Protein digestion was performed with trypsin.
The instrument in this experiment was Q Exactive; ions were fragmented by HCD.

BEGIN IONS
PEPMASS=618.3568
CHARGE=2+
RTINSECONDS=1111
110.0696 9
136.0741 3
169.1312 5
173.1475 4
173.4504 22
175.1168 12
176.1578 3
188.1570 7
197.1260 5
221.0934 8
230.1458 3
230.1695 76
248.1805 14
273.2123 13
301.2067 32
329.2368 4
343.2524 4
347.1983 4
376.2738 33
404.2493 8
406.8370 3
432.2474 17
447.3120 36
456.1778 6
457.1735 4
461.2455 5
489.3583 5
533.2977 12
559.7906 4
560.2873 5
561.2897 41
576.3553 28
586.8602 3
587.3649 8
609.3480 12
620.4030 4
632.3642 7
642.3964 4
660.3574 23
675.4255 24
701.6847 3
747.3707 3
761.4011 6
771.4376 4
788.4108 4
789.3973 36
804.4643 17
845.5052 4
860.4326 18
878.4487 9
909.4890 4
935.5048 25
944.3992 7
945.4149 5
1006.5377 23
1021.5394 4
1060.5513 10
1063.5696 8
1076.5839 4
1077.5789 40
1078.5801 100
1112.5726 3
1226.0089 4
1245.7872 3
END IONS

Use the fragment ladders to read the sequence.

Precursor m/z 618.3568, charge 2+, neutral mass 1234.699 Da.

For the y series, read from the C-terminus and start from water plus a proton (19.018):
y1 376.2738: +357.2560 = K(+229.16)
y2 447.3120: +71.0382 = A
y3 576.3553: +129.0433 = E
y4 675.4255: +99.0702 = V
y5 804.4643: +129.0388 = E
y6 935.5048: +131.0405 = M
MH+ minus the last y ion: 300.20 = A with the terminal +229.16

b series read N-terminus first; origin at a proton (1.007):
b1 301.2067: +300.1994 = A with the terminal +229.16
b2 432.2474: +131.0407 = M
b3 561.2897: +129.0423 = E
b4 660.3574: +99.0677 = V
b5 789.3973: +129.0399 = E
b6 860.4326: +71.0353 = A
MH+ - H2O - last b ion: 357.26 = K(+229.16)

Matched peptide: (+229.16)-AMEVEAK(+229.16). Calculated mass: 1234.700 Da.

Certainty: very high
Annotated peaks: 230.1695 (tag ion), 273.2123 (a1), 301.2067 (b1), 376.2738 (y1), 404.2493 (a2), 432.2474 (b2), 447.3120 (y2), 533.2977 (a3), 561.2897 (b3), 576.3553 (y3), 609.3480 (prec-H2O 2+), 632.3642 (a4), 660.3574 (b4), 675.4255 (y4), 761.4011 (a5), 789.3973 (b5), 804.4643 (y5), 860.4326 (b6), 935.5048 (y6)